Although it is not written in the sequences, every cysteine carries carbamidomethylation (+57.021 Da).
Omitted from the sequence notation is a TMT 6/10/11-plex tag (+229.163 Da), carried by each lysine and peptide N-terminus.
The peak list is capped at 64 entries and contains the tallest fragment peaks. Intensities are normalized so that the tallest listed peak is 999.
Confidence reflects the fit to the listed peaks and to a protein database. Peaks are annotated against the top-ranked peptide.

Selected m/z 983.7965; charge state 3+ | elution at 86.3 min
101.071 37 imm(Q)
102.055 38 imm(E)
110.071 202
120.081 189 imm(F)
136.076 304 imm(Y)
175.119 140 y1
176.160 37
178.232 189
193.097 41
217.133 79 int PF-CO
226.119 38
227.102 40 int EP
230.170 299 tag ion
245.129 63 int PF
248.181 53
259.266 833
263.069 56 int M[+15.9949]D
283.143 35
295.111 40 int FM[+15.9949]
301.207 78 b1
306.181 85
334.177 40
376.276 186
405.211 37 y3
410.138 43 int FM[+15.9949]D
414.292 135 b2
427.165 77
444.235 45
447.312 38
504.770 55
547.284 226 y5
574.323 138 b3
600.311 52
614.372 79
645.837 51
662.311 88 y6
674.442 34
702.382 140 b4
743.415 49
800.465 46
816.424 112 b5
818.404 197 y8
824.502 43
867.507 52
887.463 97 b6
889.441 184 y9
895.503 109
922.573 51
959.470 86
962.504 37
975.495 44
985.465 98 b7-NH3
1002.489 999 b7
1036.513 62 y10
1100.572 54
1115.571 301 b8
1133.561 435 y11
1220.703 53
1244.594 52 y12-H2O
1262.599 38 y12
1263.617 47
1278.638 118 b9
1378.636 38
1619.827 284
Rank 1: ALCQNADIYFM[+15.9949]DEPFAGVDAATER, probability 99%
Mods: oxidation on M11 | Formula: C125[13C]4H194N31[15N]O43S2 | Mass error: +5.2 ppm | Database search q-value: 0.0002 | Protein: Manganese transport system ATP-binding protein MntB (mntB, O34338) | Residues: 150-173 | Protein's organism: Bacillus subtilis | Measured neutral mass: 2948.368 Da

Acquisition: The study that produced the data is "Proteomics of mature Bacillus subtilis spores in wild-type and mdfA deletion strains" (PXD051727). This sample is of Bacillus subtilis PY79 origin. Experimental condition: strain: PY79; material: mature spores; extract: high pH reversed-phase peptide fraction; fraction: 2. Digestion: trypsin. Run on Orbitrap Fusion.